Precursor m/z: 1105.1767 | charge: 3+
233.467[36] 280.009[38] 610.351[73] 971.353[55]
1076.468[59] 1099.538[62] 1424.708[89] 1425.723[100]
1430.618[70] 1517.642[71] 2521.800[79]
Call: [+42.0106]-MQTSDRDLSGPEASPSGMPEVLSEC[+57.0215]PPAPTK (confidence 0.60)
Precursor neutral mass: 3312.508 Da
Fragment assignments: y(6) = 610.351; b(9) = 1076.468; y(10) = 1099.538; y(13) = 1424.708; y(13) iso1 = 1425.723; b(13) = 1430.618; b(14) = 1517.642

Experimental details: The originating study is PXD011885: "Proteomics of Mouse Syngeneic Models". Organism(s): Mus musculus. Experimental condition: strain: 4T1; tumor type: breast cancer; extract: membrane-enriched fraction. Proteins were subjected to digestion with trypsin. MS2 spectra: HCD, acquired on Q Exactive.